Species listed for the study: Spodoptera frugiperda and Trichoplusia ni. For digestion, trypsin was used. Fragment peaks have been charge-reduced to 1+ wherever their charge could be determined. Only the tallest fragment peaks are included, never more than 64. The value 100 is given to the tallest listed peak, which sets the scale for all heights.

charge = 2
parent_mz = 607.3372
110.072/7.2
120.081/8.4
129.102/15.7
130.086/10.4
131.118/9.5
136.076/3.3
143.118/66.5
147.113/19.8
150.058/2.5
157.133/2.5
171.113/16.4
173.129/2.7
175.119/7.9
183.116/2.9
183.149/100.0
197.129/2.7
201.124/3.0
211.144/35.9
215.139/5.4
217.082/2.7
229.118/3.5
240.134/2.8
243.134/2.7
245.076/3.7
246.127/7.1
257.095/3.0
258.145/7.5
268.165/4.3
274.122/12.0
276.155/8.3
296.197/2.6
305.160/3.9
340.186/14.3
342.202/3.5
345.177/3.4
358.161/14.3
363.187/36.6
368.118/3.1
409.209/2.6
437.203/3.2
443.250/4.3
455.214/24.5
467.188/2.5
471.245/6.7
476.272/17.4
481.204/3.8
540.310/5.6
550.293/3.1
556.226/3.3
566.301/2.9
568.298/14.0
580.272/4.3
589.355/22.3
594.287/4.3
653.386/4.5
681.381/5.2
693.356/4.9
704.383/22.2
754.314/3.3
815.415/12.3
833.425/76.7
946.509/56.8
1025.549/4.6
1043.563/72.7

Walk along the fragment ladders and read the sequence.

The precursor at m/z 607.3372, charge 2+, has a neutral mass of 1212.660 Da.

y series, read from the C-terminus, beginning at water plus a proton (19.018):
y1 147.113: +128.095 = K
y2 276.155: +129.042 = E
y3 363.187: +87.032 = S
y4 476.272: +113.085 = L/I
y5 589.355: +113.083 = L/I
y6 704.383: +115.028 = D
y7 833.425: +129.042 = E
y8 946.509: +113.084 = L/I
y9 1043.563: +97.054 = P
From the last y ion to the intact peptide (MH+): 170.10 = a gap that could be A + V, or G + L/I

Reading from the N-terminal end, the b series starts at a proton (1.007):
b2 171.113: +170.106 = a gap that could be A + V, or G + L/I
b3 268.165: +97.052 = P

Partial sequence: [170.106 Da]PLEDLLSEK. Leu and Ile weigh the same, so both are written L.

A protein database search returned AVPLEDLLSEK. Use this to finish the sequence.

Gap 170.106 -> AV (170.106)
Its calculated mass is 1212.660 Da, and the precursor gives 1212.660.

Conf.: very high
Peak assignments:
y1-H2O: 129.102
y1-NH3: 130.086
a2: 143.118
y1: 147.113
b2: 171.113
int. LS-CO: 173.129
int. PL-CO: 183.149
int. VP: 197.129
int. LS: 201.124
int. PL: 211.144
int. LE-CO: 215.139
int. SE: 217.082
int. DL: 229.118
int. LE: 243.134
int. ED: 245.076
y2-H2O: 258.145
b3: 268.165
y2: 276.155
int. PLE: 340.186
int. DLL: 342.202
y3-H2O: 345.177
int. LED: 358.161
y3: 363.187
int. LLSE: 443.250
int. PLED: 455.214
int. LEDL: 471.245
y4: 476.272
int. PLEDL: 568.298
y5: 589.355
int. PLEDLL: 681.381
y6: 704.383
y7-H2O: 815.415
y7: 833.425
y8: 946.509
y9-H2O: 1025.549
y9: 1043.563